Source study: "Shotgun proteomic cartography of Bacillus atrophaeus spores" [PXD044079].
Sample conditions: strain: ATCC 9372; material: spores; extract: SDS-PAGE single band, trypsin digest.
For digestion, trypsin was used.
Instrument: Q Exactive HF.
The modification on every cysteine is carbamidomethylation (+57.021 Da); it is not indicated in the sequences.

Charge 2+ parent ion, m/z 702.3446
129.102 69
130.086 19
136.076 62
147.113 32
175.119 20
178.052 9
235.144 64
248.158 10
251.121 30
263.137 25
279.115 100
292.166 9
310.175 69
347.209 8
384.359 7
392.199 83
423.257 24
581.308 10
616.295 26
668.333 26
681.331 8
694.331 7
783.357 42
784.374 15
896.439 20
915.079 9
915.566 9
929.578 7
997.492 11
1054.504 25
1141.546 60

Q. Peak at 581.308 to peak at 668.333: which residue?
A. Subtraction gives 87.025, which matches the residue mass of serine (S) (87.032).

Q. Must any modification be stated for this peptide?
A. No, there is none to report.

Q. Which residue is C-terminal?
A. R = arginine.

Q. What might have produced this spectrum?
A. VYSGTLDSGSYVR
ID confidence: 0.99

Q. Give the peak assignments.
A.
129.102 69 ?
130.086 19 ?
136.076 62 immonium Y
147.113 32 ?
175.119 20 y1
178.052 9 ?
235.144 64 a2
248.158 10 ?
251.121 30 ?
263.137 25 b2
279.115 100 ?
292.166 9 ?
310.175 69 ?
347.209 8 ?
384.359 7 ?
392.199 83 ?
423.257 24 ?
581.308 10 y5
616.295 26 ?
668.333 26 y6
681.331 8 ?
694.331 7 ?
783.357 42 y7
784.374 15 ?
896.439 20 y8
915.079 9 ?
915.566 9 ?
929.578 7 ?
997.492 11 y9
1054.504 25 y10
1141.546 60 y11

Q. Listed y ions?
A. y1, y5, y6, y7, y8, y9, y10 and y11.

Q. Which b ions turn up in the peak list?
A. b2.

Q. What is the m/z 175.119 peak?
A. Assignment for m/z 175.119: y1, i.e. the last residue (R), charge 1+.

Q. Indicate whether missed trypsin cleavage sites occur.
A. Missed sites: 0.